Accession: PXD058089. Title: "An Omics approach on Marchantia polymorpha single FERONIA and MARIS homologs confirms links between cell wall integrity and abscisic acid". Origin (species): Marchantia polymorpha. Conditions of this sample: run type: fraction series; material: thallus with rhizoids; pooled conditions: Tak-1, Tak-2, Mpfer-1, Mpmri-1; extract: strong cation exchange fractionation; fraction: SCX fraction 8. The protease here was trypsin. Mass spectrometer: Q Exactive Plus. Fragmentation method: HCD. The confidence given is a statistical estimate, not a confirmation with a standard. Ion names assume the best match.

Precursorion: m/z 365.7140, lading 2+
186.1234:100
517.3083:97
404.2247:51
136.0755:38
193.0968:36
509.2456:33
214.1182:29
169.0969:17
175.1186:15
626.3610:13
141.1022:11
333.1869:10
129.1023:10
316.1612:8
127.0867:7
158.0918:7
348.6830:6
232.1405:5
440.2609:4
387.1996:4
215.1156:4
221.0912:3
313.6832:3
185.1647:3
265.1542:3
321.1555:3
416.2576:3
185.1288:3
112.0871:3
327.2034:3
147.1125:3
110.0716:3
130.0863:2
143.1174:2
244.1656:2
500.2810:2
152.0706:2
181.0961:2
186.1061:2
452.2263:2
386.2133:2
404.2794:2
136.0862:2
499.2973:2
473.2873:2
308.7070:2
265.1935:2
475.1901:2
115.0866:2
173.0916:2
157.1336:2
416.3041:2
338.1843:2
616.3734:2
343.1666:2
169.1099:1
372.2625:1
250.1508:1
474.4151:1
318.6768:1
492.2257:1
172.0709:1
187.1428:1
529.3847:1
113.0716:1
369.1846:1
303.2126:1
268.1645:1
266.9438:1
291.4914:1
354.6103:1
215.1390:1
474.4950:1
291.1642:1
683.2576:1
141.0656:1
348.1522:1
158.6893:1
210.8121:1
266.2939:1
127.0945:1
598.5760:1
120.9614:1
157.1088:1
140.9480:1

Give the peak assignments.
- 175.1186: y1+
- 232.1405: y2+
- 333.1869: y3+
- 404.2247: y4+
- 517.3083: y5+
- 616.3734: y6+
- 214.1182: b2+
- 327.2034: b3+
- 157.1088: y1-H2O+
- 158.0918: y1-NH3+
- 215.1156: y2-NH3+
- 316.1612: y3-NH3+
- 386.2133: y4-H2O+
- 387.1996: y4-NH3+
- 500.2810: y5-NH3+
- 250.1508: y5-H2O++
- 186.1234: a2+
- 157.1336: internal IA-CO
- 173.0916: internal AT
- 185.1288: internal IA
- 112.0871: imm. R-NH3

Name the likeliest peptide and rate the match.
NVIATGR
How sure: almost certain

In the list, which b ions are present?
b2 and b3.

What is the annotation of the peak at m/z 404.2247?
The signal at m/z 404.2247 corresponds to y4+, namely the last 4 residues (ATGR), charge 1+.

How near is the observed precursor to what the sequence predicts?
m/z calculated: 365.7139. Resulting error: +0.2 ppm.

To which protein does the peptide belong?
nucleoside-diphosphate kinase (AXG93_2079s1230, A0A176VS26), residues 80 to 86; it is shared, with other genes numbering 1.